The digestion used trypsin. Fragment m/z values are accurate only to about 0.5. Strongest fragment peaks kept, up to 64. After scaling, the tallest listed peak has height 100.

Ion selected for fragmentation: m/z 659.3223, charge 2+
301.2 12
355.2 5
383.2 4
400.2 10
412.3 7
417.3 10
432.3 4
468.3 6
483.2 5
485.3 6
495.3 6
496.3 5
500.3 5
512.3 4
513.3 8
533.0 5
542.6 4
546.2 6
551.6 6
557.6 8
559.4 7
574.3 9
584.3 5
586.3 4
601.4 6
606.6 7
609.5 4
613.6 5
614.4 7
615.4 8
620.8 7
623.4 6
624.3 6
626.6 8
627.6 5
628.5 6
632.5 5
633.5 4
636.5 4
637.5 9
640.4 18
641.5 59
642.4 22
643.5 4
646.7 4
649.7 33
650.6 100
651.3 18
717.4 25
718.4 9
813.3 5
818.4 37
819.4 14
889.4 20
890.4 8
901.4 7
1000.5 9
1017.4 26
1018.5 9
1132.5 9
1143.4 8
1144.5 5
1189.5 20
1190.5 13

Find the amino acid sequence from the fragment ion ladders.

Precursor neutral mass is 1316.630 Da (m/z 659.3223, charge state 2+).

y series (read from the C-terminus; start 19.018, water plus a proton):
y ion 417.3: +398.3 = unidentified residues
y ion 546.2: +128.9 = E
y ion 717.4: +171.2 = a gap, perhaps G + N
y ion 818.4: +101.0 = T
y ion 889.4: +71.0 = A
y ion 1017.4: +128.0 = K/Q
y ion 1132.5: +115.1 = D
y ion 1189.5: +57.0 = G
Subtracting the last y ion from MH+: 128.1 = K/Q

b ladder from the N-terminus, baseline proton = 1.007:
b ion 301.2: +300.2 = a gap, perhaps H + Y, or N + W
b ion 500.3: +199.1 = a gap, perhaps A + K/Q
b ion 601.4: +101.1 = T
b ion 901.4: +300.0 = a gap, perhaps H + Y, or N + W
b ion 1143.4: +242.0 = a gap, perhaps E + L/I, or K/Q + N
From the end of the b ladder to the whole peptide (MH+, less water): 156.2 = R

Putting the steps together: (K/Q)GD(K/Q)AT[171.2]E[242.0]R. This is not a full sequence.

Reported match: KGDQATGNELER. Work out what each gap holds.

171.2 Da is GN, whose residues add up to 171.064.
242.0 Da is LE, whose residues add up to 242.127.
The peptide's calculated mass is 1316.632 Da.

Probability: 0.99
Fragment matches: 301.2 (b3+); 400.2 (y3-NH3+); 412.3 (b4-NH3+); 417.3 (y3+); 483.2 (b5-NH3+); 500.3 (b5+); 546.2 (y4+); 584.3 (b6-NH3+); 601.4 (b6+); 640.4 (b7-H2O+); 650.6 (p-H2O++); 651.3 (p-NH3++); 717.4 (y6+); 718.4 (y6+ 13C); 818.4 (y7+); 819.4 (y7+ 13C); 889.4 (y8+); 890.4 (y8+ 13C); 901.4 (b9+); 1000.5 (y9-NH3+); 1017.4 (y9+); 1018.5 (y9+ 13C); 1132.5 (y10+); 1143.4 (b11+); 1144.5 (b11+ 13C); 1189.5 (y11+); 1190.5 (y11+ 13C)